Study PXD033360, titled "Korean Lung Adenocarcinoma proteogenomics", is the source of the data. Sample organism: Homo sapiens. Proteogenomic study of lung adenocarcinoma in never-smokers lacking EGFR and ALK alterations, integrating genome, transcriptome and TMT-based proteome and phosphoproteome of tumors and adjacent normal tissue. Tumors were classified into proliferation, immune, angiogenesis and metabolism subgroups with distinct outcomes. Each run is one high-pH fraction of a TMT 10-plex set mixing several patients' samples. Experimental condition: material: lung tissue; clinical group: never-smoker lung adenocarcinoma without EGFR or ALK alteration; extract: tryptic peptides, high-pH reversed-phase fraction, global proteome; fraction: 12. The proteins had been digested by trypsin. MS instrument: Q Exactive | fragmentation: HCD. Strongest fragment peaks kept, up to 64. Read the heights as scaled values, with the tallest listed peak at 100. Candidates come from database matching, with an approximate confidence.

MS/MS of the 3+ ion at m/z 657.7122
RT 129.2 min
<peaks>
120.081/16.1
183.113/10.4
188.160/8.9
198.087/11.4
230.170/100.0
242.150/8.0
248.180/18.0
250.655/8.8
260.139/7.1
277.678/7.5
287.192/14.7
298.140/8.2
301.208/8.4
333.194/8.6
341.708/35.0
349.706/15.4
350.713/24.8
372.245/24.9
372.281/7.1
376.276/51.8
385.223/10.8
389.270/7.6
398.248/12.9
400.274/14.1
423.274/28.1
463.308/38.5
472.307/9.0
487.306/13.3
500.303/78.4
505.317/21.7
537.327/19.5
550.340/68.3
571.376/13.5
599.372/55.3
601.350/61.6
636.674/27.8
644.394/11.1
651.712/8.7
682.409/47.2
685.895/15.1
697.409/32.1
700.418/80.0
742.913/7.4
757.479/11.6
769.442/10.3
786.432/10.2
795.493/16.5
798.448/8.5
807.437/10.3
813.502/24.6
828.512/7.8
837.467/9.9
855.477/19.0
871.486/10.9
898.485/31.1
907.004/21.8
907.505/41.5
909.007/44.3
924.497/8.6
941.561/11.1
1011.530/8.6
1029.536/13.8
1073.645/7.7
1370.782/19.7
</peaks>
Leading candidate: [+229.1629]-GLSNPAEVEALREK[+229.1629] - 99%
Mods: a TMT 6/10/11-plex tag on the N-terminus and a TMT 6/10/11-plex tag on K14
Molecular formula: C80[13C]8H149N21[15N]2O27
Precursor error: -2.8 ppm
Protein: Retinoic acid receptor RXR-alpha (RXRA, P19793)
Precursor neutral mass: 1970.115 Da
Residues whose order the peaks leave open: P5-A6, V8-E9, A10-R12
Assignments: 230.170 tag ion, 287.192 b1, 298.140 int PAE, 372.281 a2, 376.276 y1, 400.274 b2, 423.274 y5^2, 487.306 b3, 505.317 y2, 537.327 y7^2, 601.350 b4, 644.394 y3-NH3, 651.712 precursor-H2O^3, 685.895 y10^2, 742.913 y11^2, 757.479 y4-NH3, 769.442 b6, 786.432 y12^2, 828.512 y5-NH3, 898.485 b7, 1073.645 y7, 1370.782 y10